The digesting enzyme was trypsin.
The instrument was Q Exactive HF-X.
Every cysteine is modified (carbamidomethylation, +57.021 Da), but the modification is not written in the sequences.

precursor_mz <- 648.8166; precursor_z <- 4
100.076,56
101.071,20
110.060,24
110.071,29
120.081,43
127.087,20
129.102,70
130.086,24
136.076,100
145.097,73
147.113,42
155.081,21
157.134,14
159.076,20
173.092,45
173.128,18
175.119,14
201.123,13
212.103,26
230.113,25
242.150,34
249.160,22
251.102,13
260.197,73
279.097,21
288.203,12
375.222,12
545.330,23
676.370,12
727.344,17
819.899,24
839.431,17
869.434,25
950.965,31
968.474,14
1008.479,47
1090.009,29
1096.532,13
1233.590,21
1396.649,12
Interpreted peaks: immonium Q (101.071), immonium H (110.071), y1-H2O (129.102), y1-NH3 (130.086), immonium Y (136.076), a2 (145.097), y1 (147.113), b2-H2O (155.081), internal TG (159.076), b2 (173.092), b3-H2O (212.103), b3 (230.113), internal GAL (242.150), internal YD-CO (251.102), y2 (260.197), internal YD (279.097), y3 (375.222), y5 (545.330), y6 (676.370), y13²⁺ (819.899), y7 (839.431), y14²⁺ (869.434), y15²⁺ (950.965), y8 (968.474), y16²⁺ (1008.479), y17²⁺ (1090.009), y9 (1096.532), y10 (1233.590), y11 (1396.649)
Leading candidate: ATGALYDYVNKYHQEYMGLDLK - high
Modified residues: none; Formula: C118H174N28O36S; Calculated mass: 2591.2366 Da; Precursor mass error: +0.3 ppm; Intensity explained: 78%; Bond coverage: 17 of 21; Neutral mass: 2591.237 Da